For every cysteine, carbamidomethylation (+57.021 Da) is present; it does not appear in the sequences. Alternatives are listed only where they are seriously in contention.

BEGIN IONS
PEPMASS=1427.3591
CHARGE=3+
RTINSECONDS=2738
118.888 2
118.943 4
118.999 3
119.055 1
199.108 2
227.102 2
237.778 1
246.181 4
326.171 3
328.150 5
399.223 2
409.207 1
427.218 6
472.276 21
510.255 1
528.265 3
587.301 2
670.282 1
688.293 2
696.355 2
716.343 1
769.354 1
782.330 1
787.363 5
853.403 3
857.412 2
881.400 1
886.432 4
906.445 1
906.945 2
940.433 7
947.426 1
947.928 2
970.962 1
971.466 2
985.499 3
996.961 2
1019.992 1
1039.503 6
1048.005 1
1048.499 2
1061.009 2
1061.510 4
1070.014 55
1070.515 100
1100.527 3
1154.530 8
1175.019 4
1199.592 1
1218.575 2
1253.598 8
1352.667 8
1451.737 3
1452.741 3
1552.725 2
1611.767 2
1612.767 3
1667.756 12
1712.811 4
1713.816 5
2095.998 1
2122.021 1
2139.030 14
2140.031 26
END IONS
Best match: TPEVTCVVVDVSHEDPEVQFNWYVDGVEVHNAKTKPR (confidence 0.90)
Elemental formula: C189H287N51O61S
Precursor error: -2.1 ppm
Cleavages seen: 14 of 36
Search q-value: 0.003
From protein: Immunoglobulin heavy constant gamma 2 (IGHG2, P01859)
Protein's organism: Homo sapiens
Observed mass: 4279.055 Da
Residues whose order the peaks leave open: T1-P2, S12-E14, P16-E17, Q19-R37
Fragment annotation: b2 199.108 | b3 328.150 | b4 427.218 | b5 528.265 | b6 688.293 | b7 787.363 | b8 886.432 | b9 985.499 | b10 1100.527 | b11 1199.592 | b14 1552.725 | b15 1667.756 | b17++ 947.426 | b18++ 996.961 | b4-H2O 409.207 | b5-H2O 510.255 | b6-H2O 670.282 | b7-H2O 769.354 | a4 399.223 | b17++ M+1 947.928

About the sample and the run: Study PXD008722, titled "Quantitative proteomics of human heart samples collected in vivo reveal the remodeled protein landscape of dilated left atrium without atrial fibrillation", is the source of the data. The sample was prepared from Homo sapiens. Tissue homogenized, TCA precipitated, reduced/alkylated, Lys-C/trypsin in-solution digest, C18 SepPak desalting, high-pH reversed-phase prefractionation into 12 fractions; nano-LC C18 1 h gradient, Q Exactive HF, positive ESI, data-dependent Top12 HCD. Experimental condition: material: right atrium biopsy; clinical group: mitral valve regurgitation; fraction: 4. Proteins were cut into peptides with trypsin. Fragmentation method: HCD.